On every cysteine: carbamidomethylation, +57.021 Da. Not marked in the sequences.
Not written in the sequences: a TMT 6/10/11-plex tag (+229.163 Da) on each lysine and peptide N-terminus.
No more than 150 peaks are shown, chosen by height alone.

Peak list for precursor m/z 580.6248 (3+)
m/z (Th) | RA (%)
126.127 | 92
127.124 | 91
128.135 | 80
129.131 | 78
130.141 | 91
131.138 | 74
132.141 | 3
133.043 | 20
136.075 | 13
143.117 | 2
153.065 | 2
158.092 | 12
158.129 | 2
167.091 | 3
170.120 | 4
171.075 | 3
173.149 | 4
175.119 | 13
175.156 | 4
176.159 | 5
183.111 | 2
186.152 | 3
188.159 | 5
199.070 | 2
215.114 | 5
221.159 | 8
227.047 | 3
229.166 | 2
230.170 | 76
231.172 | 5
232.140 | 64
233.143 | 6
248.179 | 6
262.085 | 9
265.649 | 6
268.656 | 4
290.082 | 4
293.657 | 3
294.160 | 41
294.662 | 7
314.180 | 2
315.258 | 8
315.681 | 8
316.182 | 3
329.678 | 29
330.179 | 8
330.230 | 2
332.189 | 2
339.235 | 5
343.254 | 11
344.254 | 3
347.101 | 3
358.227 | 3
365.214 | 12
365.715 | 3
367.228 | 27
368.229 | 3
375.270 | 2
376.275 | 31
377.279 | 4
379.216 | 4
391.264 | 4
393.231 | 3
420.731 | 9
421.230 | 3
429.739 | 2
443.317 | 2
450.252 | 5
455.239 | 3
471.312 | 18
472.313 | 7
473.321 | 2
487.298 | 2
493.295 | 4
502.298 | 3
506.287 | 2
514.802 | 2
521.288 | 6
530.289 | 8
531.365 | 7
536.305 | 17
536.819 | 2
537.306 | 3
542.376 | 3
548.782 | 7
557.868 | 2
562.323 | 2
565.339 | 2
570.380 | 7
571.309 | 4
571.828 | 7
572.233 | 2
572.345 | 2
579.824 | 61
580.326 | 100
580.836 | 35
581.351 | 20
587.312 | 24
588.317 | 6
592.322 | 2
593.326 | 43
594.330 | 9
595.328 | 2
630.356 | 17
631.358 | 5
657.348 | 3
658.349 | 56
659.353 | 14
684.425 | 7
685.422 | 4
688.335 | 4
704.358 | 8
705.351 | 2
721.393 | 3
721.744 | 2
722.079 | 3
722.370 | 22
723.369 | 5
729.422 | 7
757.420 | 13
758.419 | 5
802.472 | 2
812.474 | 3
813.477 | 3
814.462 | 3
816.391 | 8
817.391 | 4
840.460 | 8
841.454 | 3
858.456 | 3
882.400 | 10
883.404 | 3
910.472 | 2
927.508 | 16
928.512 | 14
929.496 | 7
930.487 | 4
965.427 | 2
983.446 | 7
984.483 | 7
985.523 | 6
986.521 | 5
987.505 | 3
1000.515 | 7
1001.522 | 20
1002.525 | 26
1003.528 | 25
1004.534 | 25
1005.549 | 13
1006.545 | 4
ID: HYGAVTCEGCK
Certainty: 0.99
Modifications: only the fixed ones; Intensity explained: 58%; Backbone bonds with an ion: 10 of 10; Source protein: Nuclear receptor subfamily 2 group C member 1 (NR2C1, P13056); Measured neutral mass: 1738.853 Da
Assigned peaks:
m/z 376.275: y1 +K
m/z 536.305: y2 +C
m/z 268.656: y2++
m/z 593.326: y3 +G
m/z 722.370: y4 +E
m/z 882.400: y5 +C
m/z 983.446: y6 +T
m/z 367.228: b1 +H
m/z 530.289: b2 +Y
m/z 265.649: b2++
m/z 587.312: b3 +G
m/z 294.160: b3++
m/z 658.349: b4 +A
m/z 329.678: b4++
m/z 757.420: b5 +V
m/z 379.216: b5++
m/z 429.739: b6++ +T
m/z 704.358: y4-H2O
m/z 965.427: y6-H2O
m/z 840.460: b6-H2O
m/z 420.731: b6-H2O++
m/z 339.235: a1
m/z 502.298: a2
m/z 630.356: a4
m/z 729.422: a5
m/z 347.101: int(CEG)
m/z 133.043: imm. C(cam)
m/z 136.075: imm. Y
m/z 230.170: cleaved tag
m/z 126.127: tag reporter
m/z 127.124: tag reporter
m/z 128.135: tag reporter
m/z 129.131: tag reporter
m/z 130.141: tag reporter
m/z 131.138: tag reporter
m/z 132.141: tag reporter M+1
m/z 231.172: cleaved tag M+1
m/z 294.662: b3++ M+1
m/z 330.179: b4++ M+1
m/z 368.229: b1 M+1
m/z 377.279: y1 M+1
m/z 421.230: b6-H2O++ M+1
m/z 537.306: y2 M+1
m/z 588.317: b3 M+1
m/z 594.330: y3 M+1
m/z 595.328: y3 M+2
m/z 631.358: a4 M+1
m/z 659.353: b4 M+1
m/z 723.369: y4 M+1
m/z 758.419: b5 M+1
m/z 883.404: y5 M+1

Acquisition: Species: Homo sapiens. Sample details: strain: SaOS-2; material: osteosarcoma cells; tmt mix: MST4 overexpression and empty vector control, three replicates each. Digested with trypsin. The spectra come from Orbitrap Fusion, and fragmentation was by HCD.